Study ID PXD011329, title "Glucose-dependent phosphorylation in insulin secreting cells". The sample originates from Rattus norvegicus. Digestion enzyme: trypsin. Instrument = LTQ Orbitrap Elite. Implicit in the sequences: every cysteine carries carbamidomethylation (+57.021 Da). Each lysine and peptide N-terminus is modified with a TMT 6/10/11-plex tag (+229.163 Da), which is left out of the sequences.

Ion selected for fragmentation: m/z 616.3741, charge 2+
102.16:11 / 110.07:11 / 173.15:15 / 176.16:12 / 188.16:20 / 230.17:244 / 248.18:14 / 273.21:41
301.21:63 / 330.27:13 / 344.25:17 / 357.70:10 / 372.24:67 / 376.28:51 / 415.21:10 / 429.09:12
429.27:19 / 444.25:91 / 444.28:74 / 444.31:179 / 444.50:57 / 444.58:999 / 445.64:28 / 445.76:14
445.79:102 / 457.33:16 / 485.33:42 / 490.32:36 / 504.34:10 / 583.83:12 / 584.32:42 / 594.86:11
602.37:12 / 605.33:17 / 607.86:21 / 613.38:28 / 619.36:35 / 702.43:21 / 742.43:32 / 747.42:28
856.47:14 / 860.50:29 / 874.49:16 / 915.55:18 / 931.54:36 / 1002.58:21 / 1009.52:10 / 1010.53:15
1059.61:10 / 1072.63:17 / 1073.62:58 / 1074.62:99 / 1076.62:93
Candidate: AALQENK, 0.99
Formula: C48[13C]8H96N12[15N]2O16
Error: -0.1 ppm
Share of listed intensity explained: 27%
Cleavages seen: 6 of 6
Measured neutral mass: 1230.734 Da
Fragment matches: 230.17 cleaved tag; 273.21 a1; 301.21 b1; 344.25 a2; 372.24 b2; 376.28 y1; 457.33 a3; 485.33 b3; 490.32 y2; 607.86 prec-NH3^2; 613.38 b4; 619.36 y3; 742.43 b5; 747.42 y4; 856.47 b6; 860.50 y5; 931.54 y6